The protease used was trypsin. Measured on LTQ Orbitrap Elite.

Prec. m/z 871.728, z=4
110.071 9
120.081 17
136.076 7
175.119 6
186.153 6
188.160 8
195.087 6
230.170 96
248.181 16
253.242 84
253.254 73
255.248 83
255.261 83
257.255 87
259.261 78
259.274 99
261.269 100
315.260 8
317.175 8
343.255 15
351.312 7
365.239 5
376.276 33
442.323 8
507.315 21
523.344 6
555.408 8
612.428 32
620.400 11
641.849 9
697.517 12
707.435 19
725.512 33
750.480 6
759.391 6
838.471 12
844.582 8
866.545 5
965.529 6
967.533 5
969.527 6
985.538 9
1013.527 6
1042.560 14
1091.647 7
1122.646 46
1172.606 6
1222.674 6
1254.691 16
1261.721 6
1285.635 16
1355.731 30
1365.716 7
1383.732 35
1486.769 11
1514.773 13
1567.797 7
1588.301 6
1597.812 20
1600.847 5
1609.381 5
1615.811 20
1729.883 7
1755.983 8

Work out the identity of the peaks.
- y1 +K[TMT6plex], 376.276
- y2 +M, 507.315
- y3 +L, 620.400
- y4 +S, 707.435
- y5 +M, 838.471
- y6 +F, 985.538
- y7 +G, 1042.560
- y9 +NE, 1285.635
- y11 +IK[TMT6plex], 1755.983
- b2 +[TMT6plex]-YK[TMT6plex], 750.480
- b6, 1122.646
- b7^2 +C[Carbamidomethyl], 641.849
- b8 +T, 1383.732
- b9 +M, 1514.773
- b10 +T, 1615.811
- y6-H2O, 967.533
- y16-H2O^2, 1172.606
- b8-H2O, 1365.716
- b10-H2O, 1597.812
- a1, 365.239
- a8, 1355.731
- a9, 1486.769
- imm F, 120.081
- imm Y, 136.076
- intact tag, 230.170

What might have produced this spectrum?
[TMT6plex]-YK[TMT6plex]GSIDC[Carbamidomethyl]TMTIIK[TMT6plex]NEGFMSLMK[TMT6plex]
Match probability: 0.99

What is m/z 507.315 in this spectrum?
m/z 507.315 is labelled y2, which refers to the last 2 residues (MK), charge 1+.

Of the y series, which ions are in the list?
y1, y2, y3, y4, y5, y6, y7, y9 and y11.

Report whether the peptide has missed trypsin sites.
No cut occurred after K2 and K13, so the count is 2.

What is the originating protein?
ADP/ATP translocase (MGAL_10B012675, A0A8B6GV47), residues 247 to 268.